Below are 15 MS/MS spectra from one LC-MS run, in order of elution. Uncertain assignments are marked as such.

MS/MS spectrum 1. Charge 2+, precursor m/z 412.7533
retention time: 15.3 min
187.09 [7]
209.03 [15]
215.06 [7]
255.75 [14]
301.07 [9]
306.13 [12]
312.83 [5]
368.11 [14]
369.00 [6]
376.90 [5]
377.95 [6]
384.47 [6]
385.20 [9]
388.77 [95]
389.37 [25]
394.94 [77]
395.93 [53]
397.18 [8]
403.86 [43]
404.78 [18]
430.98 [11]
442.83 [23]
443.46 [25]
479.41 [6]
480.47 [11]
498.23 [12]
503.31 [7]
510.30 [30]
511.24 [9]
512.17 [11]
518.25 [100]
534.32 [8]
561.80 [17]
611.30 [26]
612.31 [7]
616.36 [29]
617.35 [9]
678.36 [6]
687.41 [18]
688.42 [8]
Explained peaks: y5 = 503.31, y6 +L = 616.36, y7 +A = 687.41, b2 +HA = 209.03, b5 +LLV = 534.32, b7 +GS = 678.36, p-H2O++ = 403.86, y6 isotope = 617.35, y7 isotope = 688.42
Candidate sequences:
1. HALLVGSK (0.90)
PTMs: none
Molecular formula: C37H65N11O10
Backbone bonds with an ion: 5 of 7
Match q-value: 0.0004
Protein: EGF-like domain-containing protein (CHLRE_12g489300v5, A0A2K3D287)

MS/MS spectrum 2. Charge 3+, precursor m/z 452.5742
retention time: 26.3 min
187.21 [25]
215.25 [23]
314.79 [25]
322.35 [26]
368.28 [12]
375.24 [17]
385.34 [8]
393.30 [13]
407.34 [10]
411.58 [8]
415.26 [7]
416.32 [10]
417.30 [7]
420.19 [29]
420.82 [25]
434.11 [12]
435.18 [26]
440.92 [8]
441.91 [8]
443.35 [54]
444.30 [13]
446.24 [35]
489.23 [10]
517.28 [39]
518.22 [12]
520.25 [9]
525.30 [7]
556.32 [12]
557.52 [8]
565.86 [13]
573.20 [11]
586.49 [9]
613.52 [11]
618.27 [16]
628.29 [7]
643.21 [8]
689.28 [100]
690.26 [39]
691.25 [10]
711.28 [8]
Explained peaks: y3 +AER = 375.24, y4 +A = 446.24, y5 +A = 517.28, y7++ +WQ = 416.32, b5 = 525.30, b6 +W = 711.28, b7++ +Q = 420.19, y6-NH3 = 628.29, a4 = 368.28, y5 isotope = 518.22
Candidate sequences:
1. KLGPEWQAAAER (0.99)
PTMs: none
Molecular formula: C60H94N18O18
Backbone bonds with an ion: 5 of 11
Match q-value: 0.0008
Protein: tRNA (uracil(54)-C(5))-methyltransferase (CHLRE_01g021150v5, A0A2K3E624)

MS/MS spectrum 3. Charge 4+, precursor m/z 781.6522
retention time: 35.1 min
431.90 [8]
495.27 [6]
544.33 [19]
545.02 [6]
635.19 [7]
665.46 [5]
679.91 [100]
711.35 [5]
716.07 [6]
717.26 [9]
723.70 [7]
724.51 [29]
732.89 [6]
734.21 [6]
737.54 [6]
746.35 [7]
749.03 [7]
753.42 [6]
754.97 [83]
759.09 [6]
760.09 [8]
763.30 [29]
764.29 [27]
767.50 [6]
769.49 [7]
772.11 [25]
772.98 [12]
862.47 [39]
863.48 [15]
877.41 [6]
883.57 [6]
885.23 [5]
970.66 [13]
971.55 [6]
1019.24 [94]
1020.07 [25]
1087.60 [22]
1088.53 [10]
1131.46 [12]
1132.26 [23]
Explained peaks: y12++ = 665.46, y17++ = 970.66, y18++ +P = 1019.24, y18+++ = 679.91, y20++ +PQ = 1131.46, y20+++ = 754.97, b4 = 495.27, b8 = 862.47, b8++ = 431.90, b10 +PQ = 1087.60, b10++ = 544.33, b7-NH3 = 717.26, b8 isotope = 863.48, b10 isotope = 1088.53
Candidate sequences:
1. RIPQPAAQPQPPAWQQAPHPSNEPVEPR (0.90)
PTMs: none
Molecular formula: C139H211N43O40
Backbone bonds with an ion: 5 of 27
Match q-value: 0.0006
Protein: PPM-type phosphatase domain-containing protein (CHLRE_01g010250v5, A0A2K3E5D3)

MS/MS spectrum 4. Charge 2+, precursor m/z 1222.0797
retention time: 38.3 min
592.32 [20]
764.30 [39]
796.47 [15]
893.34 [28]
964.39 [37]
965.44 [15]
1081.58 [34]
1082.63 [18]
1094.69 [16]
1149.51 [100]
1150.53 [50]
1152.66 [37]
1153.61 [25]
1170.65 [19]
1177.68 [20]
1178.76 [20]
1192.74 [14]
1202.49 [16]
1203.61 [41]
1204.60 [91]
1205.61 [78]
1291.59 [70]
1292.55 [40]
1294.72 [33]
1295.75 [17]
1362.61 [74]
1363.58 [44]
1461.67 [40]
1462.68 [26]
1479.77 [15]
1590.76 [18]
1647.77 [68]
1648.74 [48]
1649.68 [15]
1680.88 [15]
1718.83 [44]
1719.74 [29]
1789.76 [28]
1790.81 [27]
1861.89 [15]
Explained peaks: y6 = 592.32, y8 +GD = 764.30, y9 +E = 893.34, y10 +A = 964.39, y12 +GQ = 1149.51, y14 +AA = 1291.59, y15 +A = 1362.61, y16 +V = 1461.67, y17 +E = 1590.76, y18 +G = 1647.77, y19 +A = 1718.83, y20 +A = 1789.76, y25++ = 1094.69, b10 = 796.47, b13 +GEV = 1081.58, b14 +A = 1152.66, b16 +AA = 1294.72, b18 +GQ = 1479.77, y13-H2O = 1202.49, b13 isotope = 1082.63, y12 isotope = 1150.53, b14 isotope = 1153.61, y14 isotope = 1292.55, b16 isotope = 1295.75, y15 isotope = 1363.58, y16 isotope = 1462.68, y18 isotope = 1648.74, y19 isotope = 1719.74, y20 isotope = 1790.81
Candidate sequences:
1. LAAAAGQAAAGEVAAAGQAEGDESGGSR (0.90)
PTMs: none
Molecular formula: C97H159N33O41
Backbone bonds with an ion: 13 of 27
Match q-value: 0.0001
Protein: SnoaL-like domain-containing protein (CHLRE_11g478100v5, A8J728)

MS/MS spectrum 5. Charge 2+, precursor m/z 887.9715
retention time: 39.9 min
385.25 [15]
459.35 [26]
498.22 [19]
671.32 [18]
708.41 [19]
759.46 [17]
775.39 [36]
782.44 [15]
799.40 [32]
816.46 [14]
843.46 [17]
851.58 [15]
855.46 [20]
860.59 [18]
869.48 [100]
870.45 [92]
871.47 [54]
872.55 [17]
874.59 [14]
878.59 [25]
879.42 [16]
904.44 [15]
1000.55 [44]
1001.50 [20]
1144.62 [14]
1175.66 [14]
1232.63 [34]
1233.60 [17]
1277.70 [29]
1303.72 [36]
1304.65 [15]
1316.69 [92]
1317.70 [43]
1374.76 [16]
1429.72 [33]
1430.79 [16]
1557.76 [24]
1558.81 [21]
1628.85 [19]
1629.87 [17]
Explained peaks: y4 = 459.35, y8 = 775.39, y9 +E = 904.44, y12 +PLY = 1277.70, b3 +RVE = 385.25, b4 +L = 498.22, b6 +PL = 708.41, b8 +YE = 1000.55, b10 +GS = 1144.62, b12 +GD = 1316.69, b13 +I = 1429.72, b14 +Q = 1557.76, b15 +A = 1628.85, a7 = 843.46, b8 isotope = 1001.50, b12 isotope = 1317.70, b13 isotope = 1430.79, b14 isotope = 1558.81, b15 isotope = 1629.87
Candidate sequences:
1. RVELPLYEGSGDIQAK (0.99)
PTMs: none
Molecular formula: C78H127N21O26
Backbone bonds with an ion: 10 of 15
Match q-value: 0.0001
Protein: CBM20 domain-containing protein (CHLRE_09g394547v5, A0A2K3DEF9)

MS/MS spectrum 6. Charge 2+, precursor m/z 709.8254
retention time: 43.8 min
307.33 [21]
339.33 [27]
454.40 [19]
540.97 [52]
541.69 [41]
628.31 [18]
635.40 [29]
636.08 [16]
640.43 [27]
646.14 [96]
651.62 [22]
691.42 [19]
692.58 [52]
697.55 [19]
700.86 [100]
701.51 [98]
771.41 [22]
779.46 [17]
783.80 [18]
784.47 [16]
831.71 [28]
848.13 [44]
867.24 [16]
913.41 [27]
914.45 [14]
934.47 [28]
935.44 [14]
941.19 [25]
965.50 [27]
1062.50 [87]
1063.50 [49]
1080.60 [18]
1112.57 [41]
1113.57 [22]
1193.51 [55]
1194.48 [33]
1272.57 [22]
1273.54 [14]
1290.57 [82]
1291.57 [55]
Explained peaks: y2 +C(+57.02)K = 307.33, y3 +F = 454.40, y4 +W = 640.43, y5 +M = 771.41, y6 +Y = 934.47, y8 +GA = 1062.50, y9 +M = 1193.51, y10 +P = 1290.57, y10++ = 646.14, b7 = 779.46, b8 +W = 965.50, b9 +F = 1112.57, b10 +C(+57.02) = 1272.57, b3-H2O = 339.33, p-H2O++ = 700.86, y6 isotope = 935.44, y8 isotope = 1063.50, b9 isotope = 1113.57, y9 isotope = 1194.48, y10 isotope = 1291.57
Candidate sequences:
1. KPMGAYMWFC(+57.02)K (0.99)
PTMs: carbamidomethylation on C10
Molecular formula: C66H95N15O14S3
Backbone bonds with an ion: 9 of 10
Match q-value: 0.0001
Protein: HMG box domain-containing protein (CHLRE_11g480950v5, A0A2K3D8P5)

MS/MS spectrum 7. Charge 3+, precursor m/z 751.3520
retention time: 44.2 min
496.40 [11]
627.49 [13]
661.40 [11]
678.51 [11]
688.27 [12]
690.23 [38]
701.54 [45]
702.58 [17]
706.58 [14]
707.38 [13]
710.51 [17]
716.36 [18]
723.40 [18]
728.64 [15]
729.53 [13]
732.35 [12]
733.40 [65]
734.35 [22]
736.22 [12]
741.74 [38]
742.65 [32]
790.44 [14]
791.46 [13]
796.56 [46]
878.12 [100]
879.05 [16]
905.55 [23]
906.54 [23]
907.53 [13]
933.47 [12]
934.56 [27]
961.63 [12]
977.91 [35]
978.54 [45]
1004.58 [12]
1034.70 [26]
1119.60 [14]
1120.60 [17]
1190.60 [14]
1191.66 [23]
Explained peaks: y16++ = 796.56, y17++ +Y = 878.12, y18++ +L = 934.56, y19++ +S = 977.91, y20++ +I = 1034.70, y20+++ = 690.23, b6 = 661.40, y5-NH3 = 688.27, b12-H2O = 1190.60
Candidate sequences:
1. ALISLYSC(+57.02)SGGVAGPGGDHDYR (0.60)

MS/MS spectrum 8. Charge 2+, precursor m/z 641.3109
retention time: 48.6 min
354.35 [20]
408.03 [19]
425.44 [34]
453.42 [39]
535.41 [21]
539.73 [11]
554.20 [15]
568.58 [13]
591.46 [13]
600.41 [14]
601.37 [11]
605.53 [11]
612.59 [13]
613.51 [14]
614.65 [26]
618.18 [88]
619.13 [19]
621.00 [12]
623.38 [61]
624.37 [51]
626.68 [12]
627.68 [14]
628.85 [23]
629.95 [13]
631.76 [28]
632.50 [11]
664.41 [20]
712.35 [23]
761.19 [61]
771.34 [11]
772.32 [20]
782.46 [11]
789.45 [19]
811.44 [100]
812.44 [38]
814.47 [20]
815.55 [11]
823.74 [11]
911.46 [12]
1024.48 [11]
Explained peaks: y5 = 535.41, y6 +E = 664.41, y7 +F = 811.44, y9 +NV = 1024.48, b5 = 618.18, b4-H2O = 453.42, b5-H2O = 600.41, p-H2O++ = 632.50, b5 isotope = 619.13, y7 isotope = 812.44
Candidate sequences:
1. EQNVFETVMGK (0.90)
PTMs: none
Molecular formula: C55H88N14O19S
Backbone bonds with an ion: 4 of 10
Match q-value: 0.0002
Protein: T-complex protein 1 subunit epsilon (CHLRE_03g156750v5, A8J7J2)

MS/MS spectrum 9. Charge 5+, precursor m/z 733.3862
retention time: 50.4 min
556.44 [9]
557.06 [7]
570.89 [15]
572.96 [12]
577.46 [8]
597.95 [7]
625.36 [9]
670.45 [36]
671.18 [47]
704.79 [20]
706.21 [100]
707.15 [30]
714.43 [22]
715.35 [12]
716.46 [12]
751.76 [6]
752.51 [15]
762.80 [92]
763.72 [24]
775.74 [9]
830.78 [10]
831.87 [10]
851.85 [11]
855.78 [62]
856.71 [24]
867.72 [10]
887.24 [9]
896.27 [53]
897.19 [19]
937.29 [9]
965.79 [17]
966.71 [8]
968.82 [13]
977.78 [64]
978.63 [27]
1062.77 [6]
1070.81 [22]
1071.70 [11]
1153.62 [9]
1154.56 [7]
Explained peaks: y12++ = 670.45, y13++ +A = 706.21, y14++ +L = 762.80, y15++ +W = 855.78, y17++ +GY = 965.79, b12++ = 556.44, b20++ = 867.72, b21++ +G = 896.27, b22++ +Y = 977.78, b23++ +W = 1070.81, b25-H2O++ = 1153.62, y16++ or b11-H2O = 937.29
Candidate sequences:
1. AEGAQLLTGGGRPAGAPGTAGYWLAPTVFAGVKPHMR (0.90)
PTMs: none
Molecular formula: C165H256N48O45S
Backbone bonds with an ion: 7 of 36
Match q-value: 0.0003
Protein: Aldehyde dehydrogenase domain-containing protein (CHLRE_13g605650v5, A8JAX9)

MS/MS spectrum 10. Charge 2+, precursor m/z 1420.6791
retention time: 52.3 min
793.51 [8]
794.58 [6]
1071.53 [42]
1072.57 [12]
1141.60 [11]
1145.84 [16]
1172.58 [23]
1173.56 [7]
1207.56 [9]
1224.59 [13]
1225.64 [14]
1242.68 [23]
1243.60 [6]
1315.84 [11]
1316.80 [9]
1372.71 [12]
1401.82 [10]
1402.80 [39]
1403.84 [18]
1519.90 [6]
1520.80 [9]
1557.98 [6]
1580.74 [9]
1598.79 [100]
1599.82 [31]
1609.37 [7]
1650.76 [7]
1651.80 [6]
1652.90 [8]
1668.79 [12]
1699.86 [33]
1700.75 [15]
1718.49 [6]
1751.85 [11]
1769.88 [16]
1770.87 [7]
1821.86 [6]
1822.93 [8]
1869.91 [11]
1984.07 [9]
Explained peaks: y10 = 1071.53, y11 +T = 1172.58, y13 +SL = 1372.71, y15 +PE = 1598.79, y16 +T = 1699.86, y18 +GL = 1869.91, y19 +N = 1984.07, b12 = 1141.60, b13 +T = 1242.68, b17 = 1668.79, b18 +T = 1769.88, y15-H2O = 1580.74, b13-H2O = 1224.59, b13-NH3 = 1225.64, b17-H2O = 1650.76, b18-H2O = 1751.85, y10 isotope = 1072.57, y11 isotope = 1173.56, b13 isotope = 1243.60, y15 isotope = 1599.82, y16 isotope = 1700.75, b18 isotope = 1770.87
Candidate sequences:
1. DASALEQAANGLTPESLTPNADGNEVQK (0.90)
PTMs: none
Molecular formula: C117H190N34O48
Backbone bonds with an ion: 7 of 27
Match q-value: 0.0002
Protein: Uncharacterized protein (CHLRE_13g562850v5, A8HR79)

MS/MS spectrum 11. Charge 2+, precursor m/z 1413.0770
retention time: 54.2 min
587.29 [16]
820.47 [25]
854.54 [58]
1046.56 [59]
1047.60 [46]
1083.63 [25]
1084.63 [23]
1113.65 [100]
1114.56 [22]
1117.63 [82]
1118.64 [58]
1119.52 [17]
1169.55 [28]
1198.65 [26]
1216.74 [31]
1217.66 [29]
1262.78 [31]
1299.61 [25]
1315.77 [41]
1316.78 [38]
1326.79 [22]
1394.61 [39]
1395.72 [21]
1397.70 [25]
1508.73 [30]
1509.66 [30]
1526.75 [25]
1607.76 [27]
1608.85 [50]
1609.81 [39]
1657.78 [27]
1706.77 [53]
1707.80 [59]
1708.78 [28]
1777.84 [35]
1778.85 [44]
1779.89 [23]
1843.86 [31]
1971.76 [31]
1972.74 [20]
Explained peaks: y5 = 587.29, y8 +PAV = 854.54, y11 +GGD = 1083.63, y12 +D = 1198.65, y13 +Q = 1326.79, y14 +A = 1397.70, y15 +E = 1526.75, y16 +M = 1657.78, y17 +W = 1843.86, y22++ = 1262.78, b10 = 1299.61, b17 = 1971.76, y16-H2O++ = 820.47, b17 isotope = 1972.74
Candidate sequences:
1. DDAPC(+57.02)EMYWMEAQDGGDPAVEVSPR (0.90)
PTMs: carbamidomethylation on C5
Molecular formula: C118H173N31O44S3
Backbone bonds with an ion: 10 of 24
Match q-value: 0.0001
Protein: Probable glutamyl endopeptidase, chloroplastic (CHLRE_07g313122v5, A0A2K3DII0)

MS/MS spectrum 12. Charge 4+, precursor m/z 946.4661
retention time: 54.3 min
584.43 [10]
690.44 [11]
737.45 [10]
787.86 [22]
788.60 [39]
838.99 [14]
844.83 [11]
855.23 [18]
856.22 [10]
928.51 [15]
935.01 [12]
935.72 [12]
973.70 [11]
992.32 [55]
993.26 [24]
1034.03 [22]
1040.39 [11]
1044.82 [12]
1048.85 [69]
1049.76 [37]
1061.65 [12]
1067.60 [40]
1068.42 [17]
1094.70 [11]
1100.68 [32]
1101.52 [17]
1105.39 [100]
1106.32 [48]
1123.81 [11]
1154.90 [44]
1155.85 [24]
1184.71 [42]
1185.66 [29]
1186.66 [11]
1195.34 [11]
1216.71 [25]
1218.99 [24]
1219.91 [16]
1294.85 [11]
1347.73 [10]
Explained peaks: y9 = 1123.81, y16++ = 935.01, y17++ +N = 992.32, y18++ +I = 1048.85, y19++ +I = 1105.39, y20++ +V = 1154.90, y21++ +Q = 1218.99, y28+++ = 1067.60, b6 = 584.43, b13 = 1347.73, y29+++ or b11-H2O = 1100.68
Candidate sequences:
1. TVGNIVTGNDM(+15.99)QTQVIINC(+57.02)GALAC(+57.02)LHNLLM(+15.99)TNHK (0.90)
PTMs: oxidation on M11, carbamidomethylation on C19, carbamidomethylation on C24 and oxidation on M30
Molecular formula: C157H264N48O52S4
Backbone bonds with an ion: 8 of 33
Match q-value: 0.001
Protein: Importin subunit alpha (CHLRE_04g215850v5, A8J9Q1)

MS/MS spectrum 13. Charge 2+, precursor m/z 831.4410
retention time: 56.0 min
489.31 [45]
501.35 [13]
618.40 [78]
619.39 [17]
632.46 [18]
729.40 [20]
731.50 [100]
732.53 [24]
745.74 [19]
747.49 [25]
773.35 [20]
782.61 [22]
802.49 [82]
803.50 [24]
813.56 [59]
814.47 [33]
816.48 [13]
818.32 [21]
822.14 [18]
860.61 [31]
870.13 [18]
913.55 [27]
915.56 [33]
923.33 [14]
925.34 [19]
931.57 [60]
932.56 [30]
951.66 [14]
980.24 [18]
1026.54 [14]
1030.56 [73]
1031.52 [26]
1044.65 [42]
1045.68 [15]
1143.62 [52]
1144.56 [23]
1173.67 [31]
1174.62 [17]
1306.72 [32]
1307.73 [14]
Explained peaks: y4 = 489.31, y5 +E = 618.40, y6 +L = 731.50, y7 +A = 802.49, y8 +L = 915.56, y9 +D = 1030.56, y10 +L = 1143.62, y11 +Y = 1306.72, b5 = 632.46, b6 +D = 747.49, b7 +L = 860.61, b8 +A = 931.57, b9 +L = 1044.65, b10 +E = 1173.67, b4-H2O = 501.35, b6-H2O = 729.40, b8-H2O = 913.55, y5 isotope = 619.39, y6 isotope = 732.53, y7 isotope = 803.50, b8 isotope = 932.56, y9 isotope = 1031.52, b9 isotope = 1045.68, y10 isotope = 1144.56, b10 isotope = 1174.62, y11 isotope = 1307.73
Candidate sequences:
1. ELLYLDLALEDQAR (0.99)
PTMs: none
Molecular formula: C74H120N18O25
Backbone bonds with an ion: 8 of 13
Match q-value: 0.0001

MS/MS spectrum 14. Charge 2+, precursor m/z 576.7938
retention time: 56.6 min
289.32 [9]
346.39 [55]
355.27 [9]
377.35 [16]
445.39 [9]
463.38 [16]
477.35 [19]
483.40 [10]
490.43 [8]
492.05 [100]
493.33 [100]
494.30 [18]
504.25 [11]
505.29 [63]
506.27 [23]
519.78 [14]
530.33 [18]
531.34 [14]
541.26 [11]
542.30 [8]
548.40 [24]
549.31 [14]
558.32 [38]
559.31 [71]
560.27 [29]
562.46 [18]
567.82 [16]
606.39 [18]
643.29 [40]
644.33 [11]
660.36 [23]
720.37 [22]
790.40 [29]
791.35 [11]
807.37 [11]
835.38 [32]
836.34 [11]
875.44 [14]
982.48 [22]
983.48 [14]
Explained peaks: y3 +GGR = 289.32, y4 +G = 346.39, y5 +F = 493.33, y6 +L = 606.39, y7 +N = 720.37, y8 +D = 835.38, y9 +F = 982.48, y9++ = 492.05, y10++ +L = 548.40, b6 = 660.36, b7 +F = 807.37, b5-NH3 = 530.33, b6-NH3 = 643.29, b7-NH3 = 790.40, p-H2O++ = 567.82, y5 isotope = 494.30, b6-NH3 isotope = 644.33, b7-NH3 isotope = 791.35, y8 isotope = 836.34, y9 isotope = 983.48
Candidate sequences:
1. GLFDNLFGGGR (0.99)
PTMs: none
Molecular formula: C52H77N15O15
Backbone bonds with an ion: 8 of 10
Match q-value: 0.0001
Protein: Uncharacterized protein (CHLRE_10g464050v5, A0A2K3DC38)

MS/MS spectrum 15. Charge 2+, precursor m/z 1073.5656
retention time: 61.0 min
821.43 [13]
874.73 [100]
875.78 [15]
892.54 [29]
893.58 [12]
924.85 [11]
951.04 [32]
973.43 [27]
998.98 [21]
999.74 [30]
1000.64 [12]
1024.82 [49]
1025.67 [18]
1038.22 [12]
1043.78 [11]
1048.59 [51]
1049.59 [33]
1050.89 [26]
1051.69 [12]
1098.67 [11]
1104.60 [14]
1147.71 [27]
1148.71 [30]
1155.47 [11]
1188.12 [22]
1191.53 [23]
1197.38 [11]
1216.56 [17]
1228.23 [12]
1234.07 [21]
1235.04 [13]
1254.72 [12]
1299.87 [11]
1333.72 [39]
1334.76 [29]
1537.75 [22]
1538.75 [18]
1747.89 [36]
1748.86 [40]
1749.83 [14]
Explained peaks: y7 = 821.43, y8 +A = 892.54, y10 +GV = 1048.59, y11 +V = 1147.71, y12 +W = 1333.72, y14 +GF = 1537.75, y16 +PL = 1747.89, y16++ = 874.73, b9 = 999.74, b10 +V = 1098.67, b11 +G = 1155.47, b12 +V = 1254.72, y8 isotope = 893.58, b9 isotope = 1000.64, y10 isotope = 1049.59, y12 isotope = 1334.76, y14 isotope = 1538.75, y16 isotope = 1748.86
Candidate sequences:
1. VEGLPLGFWVGVAYDEPLGK (0.90)
PTMs: none
Molecular formula: C103H152N22O28
Backbone bonds with an ion: 8 of 19
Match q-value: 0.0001
Protein: CAP-Gly domain-containing protein (CHLRE_15g636300v5, A0A2K3CWG9)

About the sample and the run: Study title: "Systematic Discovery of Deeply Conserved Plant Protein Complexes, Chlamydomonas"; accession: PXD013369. The material is from Chlamydomonas reinhardtii. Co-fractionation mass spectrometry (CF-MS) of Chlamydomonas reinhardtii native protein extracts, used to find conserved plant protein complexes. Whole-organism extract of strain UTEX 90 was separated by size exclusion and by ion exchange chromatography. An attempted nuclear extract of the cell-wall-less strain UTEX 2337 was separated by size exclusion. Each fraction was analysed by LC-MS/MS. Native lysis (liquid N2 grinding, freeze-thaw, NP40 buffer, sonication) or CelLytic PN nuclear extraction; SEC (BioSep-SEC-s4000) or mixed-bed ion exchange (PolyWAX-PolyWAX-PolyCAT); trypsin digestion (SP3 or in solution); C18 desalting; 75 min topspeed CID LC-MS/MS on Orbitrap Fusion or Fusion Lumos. Recorded for this sample: run type: fraction series; material: whole cells; fraction: 50. Proteins were proteolysed with trypsin. Fragmentation type: CID. Low-resolution MS/MS; allow 0.5 m/z on fragment masses.